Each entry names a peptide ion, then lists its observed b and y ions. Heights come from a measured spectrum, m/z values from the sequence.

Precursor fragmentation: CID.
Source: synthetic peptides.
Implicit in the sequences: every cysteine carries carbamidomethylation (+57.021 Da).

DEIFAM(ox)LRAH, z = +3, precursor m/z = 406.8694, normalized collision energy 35
156.077 / 30 [y(1)],
227.114 / 20 [y(2)],
245.077 / 340 [b(2)],
248.653 / 20 [y(4)^2+],
322.171 / 110 [y(5)^2+],
358.161 / 250 [b(3)],
431.224 / 649 [y(7)^2+],
487.766 / 999 [y(8)^2+],
496.299 / 50 [y(4)],
496.747 / 20 [b(8)^2+],
505.229 / 20 [b(4)],
552.287 / 30 [y(9)^2+],
576.266 / 20 [b(5)],
643.334 / 370 [y(5)],
714.372 / 50 [y(6)]

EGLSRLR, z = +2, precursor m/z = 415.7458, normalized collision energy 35
175.119 / 130 [y(1)],
187.071 / 30 [b(2)],
266.172 / 20 [y(4)^2+],
272.148 / 20 [b(5)^2+],
288.203 / 140 [y(2)],
322.714 / 50 [y(5)^2+],
351.224 / 999 [y(6)^2+],
387.187 / 50 [b(4)],
444.304 / 10 [y(3)],
531.336 / 40 [y(4)],
543.289 / 80 [b(5)],
644.420 / 20 [y(5)],
656.373 / 110 [b(6)],
701.442 / 10 [y(6)]

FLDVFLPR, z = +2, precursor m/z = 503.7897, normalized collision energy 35
175.119 / 10 [y(1)],
261.160 / 380 [b(2)],
272.172 / 90 [y(2)],
316.200 / 10 [y(5)^2+],
373.713 / 70 [y(6)^2+],
376.187 / 220 [b(3)],
385.256 / 200 [y(3)],
430.255 / 70 [y(7)^2+],
475.255 / 430 [b(4)],
532.324 / 500 [y(4)],
622.324 / 90 [b(5)],
631.393 / 200 [y(5)],
735.408 / 80 [b(6)],
746.420 / 999 [y(6)],
859.504 / 30 [y(7)]